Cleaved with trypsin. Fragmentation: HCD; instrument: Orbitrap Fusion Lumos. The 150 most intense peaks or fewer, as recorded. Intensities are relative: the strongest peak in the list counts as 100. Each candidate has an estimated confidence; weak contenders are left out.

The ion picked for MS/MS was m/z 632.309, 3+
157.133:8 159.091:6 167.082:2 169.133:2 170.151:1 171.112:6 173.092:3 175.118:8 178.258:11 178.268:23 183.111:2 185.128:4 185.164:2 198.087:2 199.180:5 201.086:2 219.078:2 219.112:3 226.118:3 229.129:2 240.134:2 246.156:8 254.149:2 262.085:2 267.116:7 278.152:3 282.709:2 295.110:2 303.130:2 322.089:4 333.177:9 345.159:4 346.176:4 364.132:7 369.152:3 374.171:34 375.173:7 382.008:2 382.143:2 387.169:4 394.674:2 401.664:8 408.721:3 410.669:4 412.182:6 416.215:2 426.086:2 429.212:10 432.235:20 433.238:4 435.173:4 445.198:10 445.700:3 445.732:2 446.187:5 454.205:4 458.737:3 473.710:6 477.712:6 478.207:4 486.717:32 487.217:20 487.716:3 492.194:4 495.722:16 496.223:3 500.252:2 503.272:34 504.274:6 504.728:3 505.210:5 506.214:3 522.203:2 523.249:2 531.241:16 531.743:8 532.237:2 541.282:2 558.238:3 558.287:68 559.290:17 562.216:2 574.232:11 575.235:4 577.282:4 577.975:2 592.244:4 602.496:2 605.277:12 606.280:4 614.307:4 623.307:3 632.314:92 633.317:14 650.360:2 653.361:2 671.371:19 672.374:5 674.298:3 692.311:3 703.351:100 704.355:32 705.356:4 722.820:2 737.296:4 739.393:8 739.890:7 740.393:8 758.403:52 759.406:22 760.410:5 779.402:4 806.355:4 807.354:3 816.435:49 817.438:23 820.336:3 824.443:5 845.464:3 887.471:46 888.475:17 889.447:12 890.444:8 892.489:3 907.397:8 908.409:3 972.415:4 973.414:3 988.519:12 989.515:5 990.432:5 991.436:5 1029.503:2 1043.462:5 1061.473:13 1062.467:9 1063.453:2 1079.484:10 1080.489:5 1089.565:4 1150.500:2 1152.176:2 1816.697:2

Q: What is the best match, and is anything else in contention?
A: AVC[Propionamide]M[Oxidation]LSNTTAIAEAWAR
Assignment confidence: 0.90

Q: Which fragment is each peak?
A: internal-AI-CO 157.133, imm(W) 159.091, b2 171.112, internal-TA 173.092, y1 175.118, internal-AI 185.128, internal-AE 201.086, y2-NH3 229.129, y2 246.156, internal-SNT 303.130, internal-C[Propionamide]M[Oxidation] 322.089, b3 345.159, y7^2+ 408.721, internal-LSNT 416.215, y3 432.235, y3 M+1 433.238, internal-C[Propionamide]M[Oxidation]L 435.173, b4 492.194, y4 503.272, y4 M+1 504.274, internal-C[Propionamide]M[Oxidation]LS 522.203, b5-CH4SO 541.282, a5 577.282, b5 605.277, b5 M+1 606.280, y5-H2O 614.307, b6-H2O 674.298, b6 692.311, y6 703.351, y6 M+1 704.355, y6 M+2 705.356, b7 806.355, b7 M+1 807.354, y7 816.435, y7 M+1 817.438, y8 887.471, y8 M+1 888.475, b8 907.397, y9 988.519, y9 M+1 989.515, b9-H2O 990.432, b9-H2O M+1 991.436, b10-H2O 1061.473, b10 1079.484, b10 M+1 1080.489, y10 1089.565

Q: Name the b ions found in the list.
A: b2, b3, b4, b5, b6, b7, b8 and b10.

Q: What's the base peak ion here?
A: The peak at m/z 703.351 is the ion y6, which here means the last 6 residues (AEAWAR), charge 1+.

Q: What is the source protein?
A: Tubulin alpha chain (TUBA8, A0A096NUK1, Papio anubis), residues 379 to 395 (not unique: other genes encoding it, 1).

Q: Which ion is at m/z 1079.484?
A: Assignment for m/z 1079.484: b10, i.e. the first 10 residues (AVCMLSNTTA), charge 1+.